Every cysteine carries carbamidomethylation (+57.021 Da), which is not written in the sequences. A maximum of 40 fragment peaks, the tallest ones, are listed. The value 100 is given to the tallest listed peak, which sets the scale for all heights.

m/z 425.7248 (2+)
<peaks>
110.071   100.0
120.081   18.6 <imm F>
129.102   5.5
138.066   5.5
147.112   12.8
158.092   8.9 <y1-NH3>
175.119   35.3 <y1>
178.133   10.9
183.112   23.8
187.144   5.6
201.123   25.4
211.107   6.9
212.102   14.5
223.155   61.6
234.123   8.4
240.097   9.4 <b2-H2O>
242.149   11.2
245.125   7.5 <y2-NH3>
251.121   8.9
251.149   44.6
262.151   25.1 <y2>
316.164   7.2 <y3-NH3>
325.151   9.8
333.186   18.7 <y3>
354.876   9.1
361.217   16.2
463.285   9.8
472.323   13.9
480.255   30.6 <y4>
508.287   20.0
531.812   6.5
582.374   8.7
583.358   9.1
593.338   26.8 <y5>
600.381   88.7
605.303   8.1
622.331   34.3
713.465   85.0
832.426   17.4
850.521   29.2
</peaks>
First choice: QELFASR (strong)
Monoisotopic mass: 849.4345 Da
Error: +0.7 ppm
Bond coverage: 5 of 6
Residues the ladder does not order: Q1-E2

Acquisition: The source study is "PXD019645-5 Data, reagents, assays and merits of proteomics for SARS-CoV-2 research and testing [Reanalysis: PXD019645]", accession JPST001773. Enzymatic digestion was performed using trypsin. Spectra from Orbitrap Fusion Lumos.